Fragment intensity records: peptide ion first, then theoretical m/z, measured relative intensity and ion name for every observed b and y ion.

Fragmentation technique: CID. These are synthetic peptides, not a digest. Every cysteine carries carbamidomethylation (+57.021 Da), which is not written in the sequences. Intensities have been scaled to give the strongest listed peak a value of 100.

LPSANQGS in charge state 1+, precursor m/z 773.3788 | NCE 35
291.130 : 5 "y3", 298.176 : 3 "b3", 369.213 : 9 "b4", 405.173 : 16 "y4", 476.210 : 9 "y5", 483.256 : 54 "b5", 563.242 : 10 "y6", 611.315 : 100 "b6"
660.295 : 67 "y7", 668.336 : 28 "b7"

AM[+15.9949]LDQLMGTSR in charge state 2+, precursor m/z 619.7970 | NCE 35
219.080 : 16 "b2", 262.151 : 73 "y2", 332.164 : 51 "b3", 363.199 : 61 "y3", 396.705 : 4 "y7(2+)", 420.220 : 80 "y4", 447.191 : 53 "b4", 454.219 : 4 "y8(2+)"
510.761 : 8 "y9(2+)", 551.261 : 67 "y5", 575.249 : 27 "b5", 584.278 : 18 "y10(2+)", 664.345 : 27 "y6", 688.333 : 29 "b6", 792.403 : 27 "y7", 819.374 : 35 "b7"
876.395 : 69 "b8", 907.430 : 51 "y8", 977.443 : 100 "b9", 1020.514 : 75 "y9", 1064.475 : 4 "b10"

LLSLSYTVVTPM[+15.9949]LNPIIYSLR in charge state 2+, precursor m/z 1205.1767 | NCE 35
375.235 : 2 "y3", 427.292 : 1 "b4", 514.324 : 2 "b5", 538.298 : 8 "y4", 618.344 : 1 "y10(2+)", 651.382 : 5 "y5", 677.387 : 3 "b6", 764.466 : 3 "y6"
766.929 : 1 "y13(2+)", 778.435 : 2 "b7", 816.463 : 2 "y14(2+)", 861.519 : 15 "y7", 866.987 : 2 "y15(2+)", 877.503 : 7 "b8", 948.519 : 3 "y16(2+)", 975.562 : 10 "y8"
976.571 : 9 "b9", 992.035 : 6 "y17(2+)", 1048.577 : 4 "y18(2+)", 1077.619 : 14 "b10", 1088.646 : 5 "y9", 1092.093 : 9 "y19(2+)", 1148.635 : 11 "y20(2+)", 1174.672 : 10 "b11"
1235.682 : 2 "y10", 1321.707 : 1 "b12", 1332.734 : 100 "y11", 1433.782 : 78 "y12", 1434.791 : 15 "b13", 1532.850 : 43 "y13", 1548.834 : 7 "b14", 1631.919 : 8 "y14"
1732.967 : 8 "y15", 1758.971 : 3 "b16", 1872.055 : 5 "b17", 1896.030 : 2 "y16", 1983.062 : 2 "y17"

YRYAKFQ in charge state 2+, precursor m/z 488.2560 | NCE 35
147.076 : 18 "y1", 277.640 : 4 "b4(2+)", 294.145 : 50 "y2", 320.172 : 13 "b2", 341.687 : 2 "b5(2+)", 406.724 : 51 "y6(2+)", 415.221 : 53 "b6(2+)", 422.240 : 14 "y3"
554.272 : 17 "b4", 656.340 : 20 "y5", 682.367 : 100 "b5", 812.441 : 18 "y6", 829.436 : 52 "b6"

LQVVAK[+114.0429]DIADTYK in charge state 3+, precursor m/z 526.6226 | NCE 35
242.150 : 18 "b2", 310.176 : 2 "y2", 341.218 : 8 "b3", 355.690 : 1 "y6(2+)", 377.235 : 1 "b6(2+)", 411.224 : 4 "y3", 413.203 : 2 "y7(2+)", 434.748 : 3 "b7(2+)"
440.287 : 5 "b4", 491.290 : 3 "b8(2+)", 511.324 : 5 "b5", 534.272 : 4 "y8(2+)", 569.791 : 12 "y9(2+)", 584.322 : 1 "b10(2+)", 597.288 : 25 "y5", 619.325 : 16 "y10(2+)"
668.859 : 100 "y11(2+)", 710.372 : 6 "y6", 732.888 : 4 "y12(2+)", 825.399 : 7 "y7", 868.489 : 1 "b7"

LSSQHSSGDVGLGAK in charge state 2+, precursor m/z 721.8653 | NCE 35
275.171 : 12 "y3", 388.255 : 4 "y4", 416.214 : 4 "b4", 445.277 : 18 "y5", 445.733 : 5 "y10(2+)", 514.262 : 33 "y11(2+)", 544.345 : 81 "y6", 553.273 : 33 "b5"
578.291 : 7 "y12(2+)", 584.783 : 4 "b12(2+)", 613.294 : 25 "b13(2+)", 621.807 : 68 "y13(2+)", 640.305 : 19 "b6", 648.813 : 4 "b14(2+)", 659.372 : 9 "y7", 665.323 : 33 "y14(2+)"
716.394 : 4 "y8", 784.358 : 4 "b8", 803.426 : 44 "y9", 890.458 : 100 "y10", 899.385 : 51 "b9", 998.454 : 14 "b10", 1027.517 : 58 "y11", 1055.475 : 4 "b11"
1168.559 : 14 "b12", 1225.581 : 4 "b13", 1296.618 : 11 "b14"

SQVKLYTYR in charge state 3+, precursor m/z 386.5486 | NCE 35
216.098 : 17 "b2", 220.119 : 2 "y3(2+)", 278.676 : 1 "b5(2+)", 301.650 : 3 "y4(2+)", 315.166 : 2 "b3", 338.182 : 5 "y2", 358.192 : 2 "y5(2+)", 360.208 : 4 "b6(2+)"
422.240 : 8 "y6(2+)", 439.230 : 12 "y3", 443.261 : 1 "b4", 471.774 : 100 "y7(2+)", 535.803 : 2 "y8(2+)", 556.345 : 3 "b5", 602.293 : 4 "y4", 715.377 : 4 "y5"

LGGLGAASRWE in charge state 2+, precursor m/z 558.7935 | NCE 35
171.113 : 3 "b2", 228.134 : 16 "b3", 324.659 : 2 "y5(2+)", 334.140 : 11 "y2", 341.218 : 11 "b4", 388.688 : 3 "y7(2+)", 392.227 : 2 "b9(2+)", 398.240 : 7 "b5"
445.230 : 3 "y8(2+)", 469.277 : 18 "b6", 473.741 : 15 "y9(2+)", 485.267 : 25 "b10(2+)", 490.241 : 12 "y3", 502.251 : 8 "y10(2+)", 540.314 : 26 "b7", 577.273 : 46 "y4"
627.346 : 5 "b8", 648.310 : 66 "y5", 719.347 : 26 "y6", 776.369 : 100 "y7", 783.447 : 34 "b9", 889.453 : 5 "y8", 946.474 : 5 "y9", 969.526 : 8 "b10"
1003.496 : 4 "y10"

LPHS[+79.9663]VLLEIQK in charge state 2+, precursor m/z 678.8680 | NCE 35
275.171 : 2 "y2", 348.203 : 3 "b3", 388.255 : 5 "y3", 420.723 : 1 "b7(2+)", 421.771 : 1 "y7(2+)", 485.244 : 1 "b8(2+)", 505.270 : 2 "y8(2+)", 515.201 : 4 "b4"
517.298 : 8 "y4", 541.786 : 3 "b9(2+)", 573.800 : 100 "y9(2+)", 605.815 : 5 "b10(2+)", 614.270 : 7 "b5", 622.326 : 13 "y10(2+)", 630.382 : 38 "y5", 727.354 : 2 "b6"
743.466 : 7 "y6", 840.438 : 3 "b7", 842.535 : 3 "y7", 969.481 : 3 "b8", 1009.533 : 3 "y8", 1082.565 : 3 "b9", 1210.623 : 2 "b10"

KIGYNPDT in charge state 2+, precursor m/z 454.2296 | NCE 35
235.092 : 4 "y2", 242.186 : 15 "b2", 299.208 : 5 "b3", 332.145 : 59 "y3", 337.187 : 6 "b6(2+)", 394.701 : 90 "b7(2+)", 462.271 : 44 "b4", 576.314 : 79 "b5"
609.251 : 6 "y5", 666.273 : 17 "y6", 673.367 : 3 "b6", 779.357 : 2 "y7", 788.394 : 100 "b7"

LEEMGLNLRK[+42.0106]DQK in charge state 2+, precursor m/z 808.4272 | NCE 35
243.134 : 3 "b2", 275.171 : 9 "y2", 372.177 : 9 "b3", 390.198 : 3 "y3", 415.248 : 1 "y6(2+)", 503.217 : 2 "b4", 528.779 : 2 "b9(2+)", 557.322 : 5 "y9(2+)"
560.304 : 6 "y4", 613.832 : 3 "b10(2+)", 622.843 : 22 "y10(2+)", 671.345 : 3 "b11(2+)", 673.323 : 3 "b6", 687.364 : 34 "y11(2+)", 716.405 : 11 "y5", 735.375 : 1 "b12(2+)"
751.885 : 6 "y12(2+)", 787.365 : 4 "b7", 829.489 : 7 "y6", 900.450 : 1 "b8", 943.532 : 18 "y7", 1056.616 : 13 "y8", 1113.637 : 19 "y9", 1226.656 : 8 "b10"
1244.678 : 8 "y10", 1341.683 : 100 "b11", 1373.721 : 4 "y11", 1469.742 : 8 "b12"

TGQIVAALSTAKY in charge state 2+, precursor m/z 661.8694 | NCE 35
287.135 : 19 "b3", 310.176 : 14 "y2", 341.692 : 4 "y6(2+)", 377.211 : 2 "y7(2+)", 381.213 : 8 "y3", 400.219 : 22 "b4", 412.729 : 2 "y8(2+)", 462.263 : 3 "y9(2+)"
482.261 : 29 "y4", 499.287 : 38 "b5", 518.805 : 9 "y10(2+)", 569.293 : 48 "y5", 570.325 : 37 "b6", 571.332 : 65 "b12(2+)", 582.835 : 12 "y11(2+)", 611.346 : 6 "y12(2+)"
641.362 : 49 "b7", 682.377 : 26 "y6", 753.414 : 41 "y7", 754.446 : 100 "b8", 824.451 : 68 "y8", 841.478 : 29 "b9", 923.520 : 61 "y9", 942.525 : 4 "b10"
1013.563 : 24 "b11", 1036.604 : 24 "y10", 1141.658 : 28 "b12"

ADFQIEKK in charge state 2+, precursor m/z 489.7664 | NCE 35
147.113 : 4 "y1", 187.071 : 3 "b2", 259.171 : 2 "y4(2+)", 275.208 : 26 "y2", 334.140 : 3 "b3", 396.734 : 100 "y6(2+)", 404.250 : 7 "y3", 416.714 : 1 "b7(2+)"
454.248 : 14 "y7(2+)", 462.198 : 13 "b4", 517.334 : 17 "y4", 575.282 : 8 "b5", 645.393 : 9 "y5", 704.325 : 16 "b6", 792.461 : 10 "y6", 832.420 : 3 "b7"